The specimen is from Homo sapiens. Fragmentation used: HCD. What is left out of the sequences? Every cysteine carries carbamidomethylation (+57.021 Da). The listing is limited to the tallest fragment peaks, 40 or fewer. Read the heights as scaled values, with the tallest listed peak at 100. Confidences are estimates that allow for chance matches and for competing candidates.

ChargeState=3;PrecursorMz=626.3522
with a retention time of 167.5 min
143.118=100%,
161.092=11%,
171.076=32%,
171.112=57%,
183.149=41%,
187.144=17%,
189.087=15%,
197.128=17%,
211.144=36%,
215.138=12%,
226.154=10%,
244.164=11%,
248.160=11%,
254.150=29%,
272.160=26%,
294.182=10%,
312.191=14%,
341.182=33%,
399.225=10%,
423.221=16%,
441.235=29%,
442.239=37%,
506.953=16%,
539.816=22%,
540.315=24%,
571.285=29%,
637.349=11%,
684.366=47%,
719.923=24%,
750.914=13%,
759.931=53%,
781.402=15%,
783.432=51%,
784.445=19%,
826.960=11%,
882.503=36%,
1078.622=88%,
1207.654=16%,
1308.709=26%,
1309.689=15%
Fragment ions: 248.16 = y(2), 442.24 = y(4), 571.29 = y(5), 684.37 = y(6), 783.43 = y(7), 882.50 = y(8), 1078.62 = y(10), 539.82 = y(10) 2+, 1207.65 = y(11), 1308.71 = y(12), 759.93 = y(14) 2+, 171.11 = b(2), 272.16 = b(3), 750.91 = y(14)-H2O 2+, 254.15 = b(3)-H2O, 341.18 = b(4)-H2O, 781.40 = b(8)-H2O, 143.12 = a(2), 244.16 = a(3), 161.09 = TS-CO internal, 171.08 = TS-H2O internal, 183.15 = PL-CO internal, 187.14 = LT-CO internal, 189.09 = TS internal, 197.13 = PV internal, 211.14 = PL internal, 215.14 = LT internal, 294.18 = PLT-H2O internal, 312.19 = PLT internal, 399.23 = LTSP internal, 441.24 = PLTE internal, 540.32 = y(10) 2+ 13C
Ranking:
1. GLTSPLTEPVVVLEGHTK	0.99
PTMs: none; Chemical formula: C84H141N21O27; Calculated mass: 1876.0306 Da; Source protein: Coronin-1B (CORO1B, Q9BR76); Observed mass: 1876.035 Da; Stretches of unproven order: G1-L2, P5-L6, P9-V10, G15-H16, T17-K18